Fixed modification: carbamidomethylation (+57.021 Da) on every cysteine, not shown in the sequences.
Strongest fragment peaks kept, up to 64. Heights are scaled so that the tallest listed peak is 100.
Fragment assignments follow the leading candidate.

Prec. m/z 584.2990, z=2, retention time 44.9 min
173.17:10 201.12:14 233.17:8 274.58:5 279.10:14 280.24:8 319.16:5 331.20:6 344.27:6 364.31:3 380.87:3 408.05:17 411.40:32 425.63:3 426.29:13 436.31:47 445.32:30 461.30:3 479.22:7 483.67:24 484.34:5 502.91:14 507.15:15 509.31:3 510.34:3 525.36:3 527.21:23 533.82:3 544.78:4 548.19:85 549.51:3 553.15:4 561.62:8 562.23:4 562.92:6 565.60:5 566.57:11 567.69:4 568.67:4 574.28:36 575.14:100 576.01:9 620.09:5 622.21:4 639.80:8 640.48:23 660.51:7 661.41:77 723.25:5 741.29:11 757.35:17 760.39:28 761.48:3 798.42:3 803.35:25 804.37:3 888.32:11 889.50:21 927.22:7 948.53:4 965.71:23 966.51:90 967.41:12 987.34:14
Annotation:
y(3)	411.40
y(4)	548.19
y(4)++	274.58
y(5)	661.41
y(5)++	331.20
y(6)	760.39
y(6)++	380.87
y(7)	889.50
y(7)++	445.32
y(8)++	502.91
b(2)	279.10
b(3)	408.05
b(4)	507.15
b(5)	620.09
b(6)	757.35
b(7)	888.32
b(8)	987.34
a(4)	479.22
prec-H2O++	575.14
y(6) 13C	761.48
Candidates, best first: {"YDEVLHMVR[Label:13C(6)]": "99%"}
Modified residues: a heavy SILAC label on R9; Mass error: -1.3 ppm; Bonds covered: 8 of 8; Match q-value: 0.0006; From protein: Coatomer subunit alpha (Copa, Q8CIE6); Location: 608-616; Organism: Mus musculus; Precursor neutral mass: 1166.583 Da; Order taken from the database: none

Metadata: Species sampled: Mus musculus. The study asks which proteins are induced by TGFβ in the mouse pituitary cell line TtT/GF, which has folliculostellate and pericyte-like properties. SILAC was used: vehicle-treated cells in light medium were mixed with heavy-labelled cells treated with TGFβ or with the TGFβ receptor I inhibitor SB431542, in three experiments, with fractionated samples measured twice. Sample details: strain: TtT/GF; material: cultured cells; silac mix: vehicle (light) and TGFβ (heavy); fraction: fraction 8. The peptides result from digestion with trypsin. Mass spectrometer used: LTQ Orbitrap. Fragments were measured at unit resolution, so match them within 0.5 m/z.